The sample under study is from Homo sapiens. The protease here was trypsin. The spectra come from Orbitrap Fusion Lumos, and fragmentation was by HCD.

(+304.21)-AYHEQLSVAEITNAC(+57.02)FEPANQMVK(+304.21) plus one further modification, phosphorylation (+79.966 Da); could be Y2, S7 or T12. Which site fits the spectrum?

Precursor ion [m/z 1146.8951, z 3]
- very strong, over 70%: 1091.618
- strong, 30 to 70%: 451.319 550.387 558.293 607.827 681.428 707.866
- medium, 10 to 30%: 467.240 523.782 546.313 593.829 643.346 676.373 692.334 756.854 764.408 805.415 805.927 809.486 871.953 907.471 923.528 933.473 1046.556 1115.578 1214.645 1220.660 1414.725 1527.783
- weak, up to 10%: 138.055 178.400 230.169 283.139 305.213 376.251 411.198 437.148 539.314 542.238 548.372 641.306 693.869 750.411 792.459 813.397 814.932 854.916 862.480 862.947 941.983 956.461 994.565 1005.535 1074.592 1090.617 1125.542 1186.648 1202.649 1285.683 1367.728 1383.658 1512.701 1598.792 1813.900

The ions b5²⁺ at 467.240, b4 at 805.415 and b5 at 933.473 fit S7 and not Y2. The ions b9²⁺ at 692.334, b10²⁺ at 756.854 and b11²⁺ at 813.397 fit S7 and not T12. S7 is the site: (+304.21)-AYHEQLS(+79.97)VAEITNAC(+57.02)FEPANQMVK(+304.21).

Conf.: confident, 99%
Peaks accounted for:
  283.14 int(PAN)
  305.21 cleaved tag
  376.25 b1
  411.20 int(PANQ)
  437.15 int(C(+57.02)FE)
  451.32 y1
  467.24 b5²⁺
  523.78 b6²⁺
  539.31 b2
  542.24 int(PANQM)
  546.31 y7²⁺
  550.39 y2
  558.29 b7-H3PO4²⁺
  607.83 b8-H3PO4²⁺
  641.31 int(PANQMV)
  643.35 b9-H3PO4²⁺
  676.37 b3
  681.43 y3
  692.33 b9²⁺
  707.87 b10-H3PO4²⁺
  756.85 b10²⁺
  764.41 b11-H3PO4²⁺
  792.46 y4-NH3
  805.42 b4
  809.49 y4
  813.40 b11²⁺
  814.93 b12-H3PO4²⁺
  854.92 b12-H2O²⁺
  871.95 b13-H3PO4²⁺
  907.47 b14-H3PO4²⁺
  923.53 y5
  933.47 b5
  956.46 b14²⁺
  994.57 y6
  1046.56 b6
  1074.59 y7-NH3
  1091.62 y7
  1115.58 b7-H3PO4
  1125.54 b17-H3PO4²⁺
  1202.65 y8-H2O
  1214.65 b8-H3PO4
  1220.66 y8
  1285.68 b9-H3PO4
  1367.73 y9
  1383.66 b9
  1414.73 b10-H3PO4
  1512.70 b10
  1598.79 y11
  1813.90 y13